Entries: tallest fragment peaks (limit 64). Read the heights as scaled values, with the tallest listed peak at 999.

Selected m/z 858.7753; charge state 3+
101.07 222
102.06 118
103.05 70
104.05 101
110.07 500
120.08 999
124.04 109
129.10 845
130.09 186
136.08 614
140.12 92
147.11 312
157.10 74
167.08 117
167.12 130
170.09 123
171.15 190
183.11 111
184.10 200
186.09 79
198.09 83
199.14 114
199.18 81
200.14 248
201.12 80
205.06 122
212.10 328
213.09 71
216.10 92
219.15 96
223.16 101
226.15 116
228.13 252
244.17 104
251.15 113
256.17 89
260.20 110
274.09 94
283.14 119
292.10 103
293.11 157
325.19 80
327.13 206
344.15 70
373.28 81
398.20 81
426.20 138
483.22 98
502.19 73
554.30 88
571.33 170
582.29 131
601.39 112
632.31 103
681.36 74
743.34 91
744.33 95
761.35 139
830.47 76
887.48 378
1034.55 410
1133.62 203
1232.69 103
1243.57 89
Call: GM(ox)SLNLEPDNVGVVVFGNDK(succ)LIK (confidence 99%)
Formula: C113H184N28O38S | Precursor mass error: -0.2 ppm | Explained intensity: 51% | Backbone bonds with an ion: 14 of 22 | Taxon: Mus musculus | Residues whose order the peaks leave open: G1-M2, L4-L6, P8-G12, N18-D19
Fragment annotation:
102.06 immonium E
104.05 immonium M
120.08 immonium F
129.10 y(1)-18
130.09 y(1)-17
147.11 y(1)
205.06 b(2)
256.17 internal VGV
260.20 y(2)
274.09 b(3)-18
292.10 b(3)
327.13 internal PDN
373.28 y(3)
426.20 internal PDNV
483.22 internal PDNVG
502.19 b(5)-17
582.29 internal PDNVGV
601.39 y(4)
632.31 b(6)
743.34 b(7)-18
744.33 b(7)-17
761.35 b(7)
830.47 y(6)
887.48 y(7)
1034.55 y(8)
1133.62 y(9)
1232.69 y(10)
1243.57 b(12)

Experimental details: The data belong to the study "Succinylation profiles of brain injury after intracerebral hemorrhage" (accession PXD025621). The biological material was derived from Mus musculus. The study asks how lysine succinylation of brain proteins changes after intracerebral hemorrhage in mice. Hemorrhage was induced by collagenase injection into the left striatum, with saline-injected sham controls. Brain tissue was taken 3 days later for label-free quantitative succinylproteomics, with three biological replicates per group. Experimental condition: strain: C57BL/6; material: brain tissue; treatment: sham (saline injection); time: 3 days after surgery; extract: succinyllysine-enriched peptides. Cleavage enzyme: trypsin. How were the spectra acquired? On Q Exactive HF, using HCD.